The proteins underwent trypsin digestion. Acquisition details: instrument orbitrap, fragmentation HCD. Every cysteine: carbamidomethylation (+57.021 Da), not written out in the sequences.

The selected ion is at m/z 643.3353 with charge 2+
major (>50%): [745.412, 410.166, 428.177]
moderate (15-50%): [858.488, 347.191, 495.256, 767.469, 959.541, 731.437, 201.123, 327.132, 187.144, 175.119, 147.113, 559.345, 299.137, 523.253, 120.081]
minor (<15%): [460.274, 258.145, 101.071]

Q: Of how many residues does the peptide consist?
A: The peptide has 13 residues.

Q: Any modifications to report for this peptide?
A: Yes, specifically cyclisation to pyroglutamate on the N-terminus.

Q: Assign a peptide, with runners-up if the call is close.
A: [Gln->pyro-Glu]-QSGATIADVLAEK
Confidence in the match: 0.99

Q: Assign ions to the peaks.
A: {"101.071": "Imm-Q", "147.113": "y1", "258.145": "y2-H2O", "299.137": "a4", "327.132": "b4", "347.191": "y3", "410.166": "b5-H2O", "428.177": "b5", "460.274": "y4", "523.253": "b6-H2O", "559.345": "y5", "745.412": "y7", "858.488": "y8", "959.541": "y9"}

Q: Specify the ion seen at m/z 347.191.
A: The ion observed at m/z 347.191 is y3. It represents the last 3 residues (AEK), charge 1+.

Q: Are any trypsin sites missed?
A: Missed sites: 0.

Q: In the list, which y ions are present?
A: y1, y3, y4, y5, y7, y8 and y9.

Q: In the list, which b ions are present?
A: b4 and b5.